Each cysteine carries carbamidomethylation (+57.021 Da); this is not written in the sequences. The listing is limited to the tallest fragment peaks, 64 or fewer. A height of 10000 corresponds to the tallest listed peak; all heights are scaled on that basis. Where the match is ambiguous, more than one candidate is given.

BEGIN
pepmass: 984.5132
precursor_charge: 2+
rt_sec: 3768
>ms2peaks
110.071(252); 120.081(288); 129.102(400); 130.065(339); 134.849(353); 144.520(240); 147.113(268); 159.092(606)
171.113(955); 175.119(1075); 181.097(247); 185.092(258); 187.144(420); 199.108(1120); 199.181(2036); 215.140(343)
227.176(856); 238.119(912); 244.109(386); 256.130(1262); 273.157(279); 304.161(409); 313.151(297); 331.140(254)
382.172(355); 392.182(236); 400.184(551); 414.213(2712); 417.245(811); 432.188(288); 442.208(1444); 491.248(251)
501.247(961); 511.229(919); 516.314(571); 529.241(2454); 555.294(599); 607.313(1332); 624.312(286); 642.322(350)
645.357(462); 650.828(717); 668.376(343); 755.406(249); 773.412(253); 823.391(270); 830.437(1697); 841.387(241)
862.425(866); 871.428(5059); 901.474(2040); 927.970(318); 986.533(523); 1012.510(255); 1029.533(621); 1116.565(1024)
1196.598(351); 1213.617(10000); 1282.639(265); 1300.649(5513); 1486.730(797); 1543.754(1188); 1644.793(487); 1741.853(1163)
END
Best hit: IIPTGWSPSQAGQEVLER (confidence 0.99)
Modifications: none
Formula: C87H138N24O28
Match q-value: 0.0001
Source protein: 2-hydroxyglutaryl-CoA dehydratase (GQ588_12620, A0A857DL19)
Location: 28-45
Species: Dehalobacter restrictus
Neutral mass: 1967.012 Da
Fragment ions: 175.119 = y_1 | 304.161 = y_2 | 417.245 = y_3 | 516.314 = y_4 | 645.357 = y_5 | 773.412 = y_6 | 830.437 = y_7 | 901.474 = y_8 | 1029.533 = y_9 | 1116.565 = y_10 | 1213.617 = y_11 | 607.313 = y_11++ | 1300.649 = y_12 | 650.828 = y_12++ | 1486.730 = y_13 | 1543.754 = y_14 | 1644.793 = y_15 | 1741.853 = y_16 | 871.428 = y_16++ | 927.970 = y_17++ | 227.176 = b_2 | 668.376 = b_6 | 755.406 = b_7 | 1012.510 = y_9-NH3 | 1196.598 = y_11-NH3 | 1282.639 = y_12-H2O | 862.425 = y_16-H2O++ | 199.181 = a_2 | 171.113 = int PT-CO | 181.097 = int PT-H2O | 185.092 = int SP | 199.108 = int PT | 238.119 = int PTG-H2O | 244.109 = int GW | 256.130 = int PTG | 313.151 = int PSQ | 331.140 = int GWS | 400.184 = int SPSQ | 432.188 = int TGWS | 442.208 = int PTGW | 529.241 = int PTGWS | 159.092 = Imm-W

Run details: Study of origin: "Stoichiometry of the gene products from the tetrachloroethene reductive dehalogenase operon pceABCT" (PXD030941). The analysed material came from Dehalobacter restrictus. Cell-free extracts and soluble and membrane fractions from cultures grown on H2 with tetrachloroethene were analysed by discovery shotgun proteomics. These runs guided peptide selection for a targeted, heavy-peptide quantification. The digest was prepared with trypsin. Acquisition details: instrument Orbitrap Exploris 480, fragmentation HCD.